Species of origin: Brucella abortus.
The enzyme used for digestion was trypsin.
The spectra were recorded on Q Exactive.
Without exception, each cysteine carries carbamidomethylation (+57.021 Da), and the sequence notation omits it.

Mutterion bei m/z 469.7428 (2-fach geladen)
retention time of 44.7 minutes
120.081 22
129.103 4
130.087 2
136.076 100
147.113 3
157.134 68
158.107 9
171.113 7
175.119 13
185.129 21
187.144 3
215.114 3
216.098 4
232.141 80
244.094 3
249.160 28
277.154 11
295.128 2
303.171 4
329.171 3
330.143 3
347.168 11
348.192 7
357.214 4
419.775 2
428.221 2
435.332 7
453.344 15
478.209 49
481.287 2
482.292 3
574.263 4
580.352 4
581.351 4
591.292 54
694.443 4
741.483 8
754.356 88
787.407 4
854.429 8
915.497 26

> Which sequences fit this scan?
ALYLMDGR (prob. 99%)

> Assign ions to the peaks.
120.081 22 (none)
129.103 4 (none)
130.087 2 (none)
136.076 100 (immonium Y)
147.113 3 (none)
157.134 68 (a2)
158.107 9 (none)
171.113 7 (none)
175.119 13 (y1)
185.129 21 (b2)
187.144 3 (none)
215.114 3 (y2-NH3)
216.098 4 (none)
232.141 80 (y2)
244.094 3 (none)
249.160 28 (internal-LY-CO)
277.154 11 (internal-LY)
295.128 2 (none)
303.171 4 (none)
329.171 3 (none)
330.143 3 (y3-NH3)
347.168 11 (y3)
348.192 7 (b3)
357.214 4 (none)
419.775 2 (none)
428.221 2 (none)
435.332 7 (none)
453.344 15 (none)
478.209 49 (y4)
481.287 2 (none)
482.292 3 (none)
574.263 4 (y5-NH3)
580.352 4 (none)
581.351 4 (none)
591.292 54 (y5)
694.443 4 (none)
741.483 8 (none)
754.356 88 (y6)
787.407 4 (none)
854.429 8 (none)
915.497 26 (none)

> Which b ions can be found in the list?
b2 and b3.